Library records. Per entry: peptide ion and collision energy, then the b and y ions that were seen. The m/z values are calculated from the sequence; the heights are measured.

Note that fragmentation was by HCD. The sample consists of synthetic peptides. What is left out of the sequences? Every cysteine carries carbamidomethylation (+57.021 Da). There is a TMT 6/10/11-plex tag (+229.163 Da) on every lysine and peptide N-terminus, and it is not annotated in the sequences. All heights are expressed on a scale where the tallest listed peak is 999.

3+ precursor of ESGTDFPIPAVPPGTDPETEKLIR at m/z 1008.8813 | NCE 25
pico 175.1190 intens. 20 (y1), pico 359.2128 intens. 10 (b1), pico 379.7761 intens. 10 (y4^2), pico 494.8213 intens. 10 (y6^2), pico 607.8690 intens. 370 (y8^2)
pico 719.3409 intens. 150 (b5), pico 792.9434 intens. 20 (y12^2), pico 841.4697 intens. 999 (y13^2), pico 866.4093 intens. 180 (b6), pico 891.0040 intens. 50 (y14^2)
pico 963.4621 intens. 10 (b7), pico 975.0489 intens. 190 (y16^2), pico 1076.5461 intens. 470 (b8), pico 1080.1173 intens. 30 (y18^2), pico 1153.6515 intens. 80 (y19^2)
pico 1214.7306 intens. 70 (y8), pico 1244.6360 intens. 80 (b10), pico 1343.7045 intens. 360 (b11), pico 1487.8267 intens. 20 (y11), pico 1584.8794 intens. 50 (y12)
pico 1681.9323 intens. 240 (y13), pico 1810.9060 intens. 30 (b16)

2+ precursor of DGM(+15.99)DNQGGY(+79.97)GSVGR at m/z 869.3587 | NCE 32
pico 175.1190 intens. 280 (y1), pico 232.1404 intens. 330 (y2), pico 331.2088 intens. 140 (y3), pico 345.1971 intens. 999 (b1), pico 402.2186 intens. 130 (b2)
pico 418.2408 intens. 70 (y4), pico 475.2623 intens. 130 (y5), pico 549.2540 intens. 80 (b3), pico 664.2809 intens. 549 (b4), pico 718.2920 intens. 40 (y6)
pico 775.3134 intens. 110 (y7), pico 778.3239 intens. 100 (b5), pico 832.3349 intens. 340 (y8), pico 906.3824 intens. 150 (b6), pico 963.4039 intens. 50 (b7)
pico 1020.4254 intens. 50 (b8), pico 1074.4364 intens. 719 (y10), pico 1189.4634 intens. 80 (y11), pico 1263.4551 intens. 40 (b9), pico 1393.5203 intens. 170 (y13)
pico 1563.5984 intens. 70 (b13)

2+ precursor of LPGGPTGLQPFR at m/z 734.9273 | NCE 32
pico 175.1190 intens. 70 (y1), pico 343.2543 intens. 999 (b1), pico 419.2401 intens. 60 (y3), pico 440.3070 intens. 20 (b2), pico 497.3285 intens. 20 (b3)
pico 547.2987 intens. 20 (y4), pico 554.3500 intens. 30 (b4), pico 563.8038 intens. 110 (y11^2), pico 717.4042 intens. 20 (y6), pico 752.4504 intens. 10 (b6)
pico 809.4719 intens. 30 (b7), pico 915.5047 intens. 20 (y8), pico 922.5559 intens. 30 (b8), pico 972.5261 intens. 20 (y9), pico 1029.5476 intens. 40 (y10)
pico 1050.6145 intens. 60 (b9), pico 1126.6003 intens. 649 (y11), pico 1294.7357 intens. 10 (b11)

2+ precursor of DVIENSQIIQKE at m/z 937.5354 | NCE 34
pico 345.1971 intens. 999 (b1), pico 444.2656 intens. 799 (b2), pico 505.3183 intens. 400 (y2), pico 557.3496 intens. 559 (b3), pico 633.3769 intens. 420 (y3)
pico 686.3922 intens. 370 (b4), pico 746.4610 intens. 360 (y4), pico 800.4351 intens. 180 (b5), pico 859.5450 intens. 140 (y5), pico 887.4672 intens. 130 (b6)
pico 1015.5258 intens. 250 (b7), pico 1074.6356 intens. 80 (y7), pico 1128.6099 intens. 190 (b8), pico 1188.6786 intens. 90 (y8), pico 1241.6938 intens. 80 (b9)
pico 1317.7212 intens. 60 (y9), pico 1369.7524 intens. 50 (b10), pico 1430.8052 intens. 30 (y10)

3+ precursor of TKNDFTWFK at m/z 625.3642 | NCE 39
pico 331.2179 intens. 40 (b1), pico 344.7415 intens. 30 (b2^2), pico 376.2757 intens. 250 (y1), pico 401.7630 intens. 50 (b3^2), pico 459.2765 intens. 999 (b4^2)
pico 523.3442 intens. 240 (y2), pico 532.8107 intens. 120 (b5^2), pico 583.3345 intens. 150 (b6^2), pico 676.3741 intens. 40 (b7^2), pico 709.4235 intens. 110 (y3)
pico 749.9084 intens. 20 (b8^2), pico 772.4373 intens. 20 (y8^2), pico 810.4711 intens. 60 (y4), pico 917.5457 intens. 40 (b4), pico 957.5396 intens. 80 (y5)
pico 1064.6140 intens. 20 (b5), pico 1165.6617 intens. 10 (b6)

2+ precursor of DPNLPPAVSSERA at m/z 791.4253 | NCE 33
pico 246.1561 intens. 100 (y2), pico 345.1971 intens. 999 (b1), pico 375.1987 intens. 20 (y3), pico 408.7141 intens. 10 (y8^2), pico 442.2499 intens. 30 (b2)
pico 457.2405 intens. 40 (y9^2), pico 462.2307 intens. 20 (y4), pico 549.2627 intens. 40 (y5), pico 556.2928 intens. 300 (b3), pico 648.3311 intens. 20 (y6)
pico 669.3769 intens. 360 (b4), pico 719.3682 intens. 20 (y7), pico 746.9015 intens. 30 (b12^2), pico 766.4297 intens. 20 (b5), pico 816.4210 intens. 80 (y8)
pico 913.4738 intens. 430 (y9), pico 934.5195 intens. 30 (b7), pico 1026.5579 intens. 40 (y10), pico 1033.5880 intens. 20 (b8), pico 1140.6007 intens. 20 (y11)
pico 1207.6520 intens. 10 (b10), pico 1237.6536 intens. 450 (y12), pico 1336.6946 intens. 10 (b11)